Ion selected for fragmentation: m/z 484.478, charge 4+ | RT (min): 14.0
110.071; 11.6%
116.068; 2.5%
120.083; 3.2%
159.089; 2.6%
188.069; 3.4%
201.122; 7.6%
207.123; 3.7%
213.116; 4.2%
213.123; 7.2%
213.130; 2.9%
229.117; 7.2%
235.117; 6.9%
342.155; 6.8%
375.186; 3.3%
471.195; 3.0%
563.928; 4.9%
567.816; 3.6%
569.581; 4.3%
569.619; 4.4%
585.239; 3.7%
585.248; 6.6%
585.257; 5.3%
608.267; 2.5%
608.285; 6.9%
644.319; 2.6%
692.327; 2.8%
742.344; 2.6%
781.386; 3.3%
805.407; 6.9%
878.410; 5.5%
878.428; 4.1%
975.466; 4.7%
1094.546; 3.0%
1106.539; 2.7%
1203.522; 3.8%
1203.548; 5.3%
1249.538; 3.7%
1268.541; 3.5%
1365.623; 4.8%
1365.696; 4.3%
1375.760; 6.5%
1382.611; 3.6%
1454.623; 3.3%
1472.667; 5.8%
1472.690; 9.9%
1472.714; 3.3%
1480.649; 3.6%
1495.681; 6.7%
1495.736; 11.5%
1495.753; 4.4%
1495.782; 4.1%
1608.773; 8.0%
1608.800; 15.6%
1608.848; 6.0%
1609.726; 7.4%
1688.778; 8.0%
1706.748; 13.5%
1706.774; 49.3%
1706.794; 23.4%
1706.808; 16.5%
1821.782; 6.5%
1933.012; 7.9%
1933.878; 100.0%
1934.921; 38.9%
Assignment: IDPHTQREEPFNEHW
Assignment confidence: 0.99
Theoretical neutral mass: 1933.8707 Da; Cleavages seen: 10 of 14; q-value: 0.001; From protein: Carbohydrate sulfotransferase 11 (CHST11, Q9NPF2); Protein positions: 245-259; Species: Homo sapiens; Residues whose order the peaks leave open: T5-Q6, R7-E9, H14-W15
Assigned peaks:
  110.07 imm H
  120.08 imm F
  159.09 imm W
  201.12 a(2)
  229.12 b(2)
  342.16 y(2)
  471.20 y(3)
  569.58 y(13)³⁺
  585.24 y(4)
  692.33 b(6)
  1106.54 b(9)
  1203.55 b(10)
  1454.62 y(11)-H2O
  1472.67 y(11)
  1609.73 y(12)
  1688.78 y(13)-H2O
  1706.77 y(13)
  1821.78 y(14)

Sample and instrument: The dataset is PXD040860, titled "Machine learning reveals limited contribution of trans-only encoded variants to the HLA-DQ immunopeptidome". The biological material was derived from Homo sapiens. Sample conditions: run type: fraction series; strain: IHW09093; material: HLA-homozygous B lymphoblastoid cells; medium: RPMI with 15% fetal bovine serum and sodium pyruvate; extract: HLA-DQ-bound peptides (SPVL3 antibody affinity eluate); fraction: RP-HPLC fraction 20. These are peptides measured without any protease digest. The mass spectrometer used for acquisition was TripleTOF 5600.